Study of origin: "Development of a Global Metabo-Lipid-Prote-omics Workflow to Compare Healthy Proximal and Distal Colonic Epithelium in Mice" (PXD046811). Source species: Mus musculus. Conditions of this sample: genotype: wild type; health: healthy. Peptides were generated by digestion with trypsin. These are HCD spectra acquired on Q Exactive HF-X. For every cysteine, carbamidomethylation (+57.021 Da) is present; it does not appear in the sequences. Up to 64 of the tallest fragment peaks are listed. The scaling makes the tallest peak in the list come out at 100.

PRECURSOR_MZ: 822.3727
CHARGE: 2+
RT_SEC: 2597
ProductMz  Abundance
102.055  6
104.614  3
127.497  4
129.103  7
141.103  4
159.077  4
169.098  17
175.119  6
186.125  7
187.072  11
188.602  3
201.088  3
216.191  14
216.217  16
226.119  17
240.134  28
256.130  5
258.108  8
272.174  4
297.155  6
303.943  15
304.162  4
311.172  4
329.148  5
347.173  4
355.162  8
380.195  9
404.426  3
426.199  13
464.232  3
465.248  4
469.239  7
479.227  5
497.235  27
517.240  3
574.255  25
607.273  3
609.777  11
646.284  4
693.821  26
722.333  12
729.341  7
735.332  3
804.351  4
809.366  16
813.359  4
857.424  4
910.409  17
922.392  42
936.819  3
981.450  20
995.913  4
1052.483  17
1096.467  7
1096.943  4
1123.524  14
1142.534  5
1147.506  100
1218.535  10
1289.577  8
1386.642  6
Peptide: GEAPAAPQPSMSSEER [confident, 99%]
Modifications: none
Formula: C66H106N20O27S
Mass error: +3.1 ppm
Explained intensity: 64%
Source protein: Glycogenin-1 (Gyg1, Q9R062)
Position in protein: 289-304
Protein's organism: Mus musculus
Cleavage: one end was not made by the enzyme
Residues the ladder does not order: G1-E2, P7-Q8, P9-M11, S12-E14
Explained peaks: 175.119 [y1], 304.162 [y2], 607.273 [y5], 922.392 [y8], 1147.506 [y10], 574.255 [y10++], 1218.535 [y11], 609.777 [y11++], 1289.577 [y12], 1386.642 [y13], 693.821 [y13++], 729.341 [y14++], 187.072 [b2], 258.108 [b3], 355.162 [b4], 426.199 [b5], 497.235 [b6], 479.227 [b6-H2O], 159.077 [a2], 469.239 [a6], 813.359 [p-H2O++], 141.103 [AP-CO internal], 169.098 [AP internal], 201.088 [EA internal], 226.119 [PQ internal], 240.134 [APA internal], 297.155 [APQ internal], 311.172 [APAA internal], 465.248 [PAAPQ internal], 102.055 [immonium E]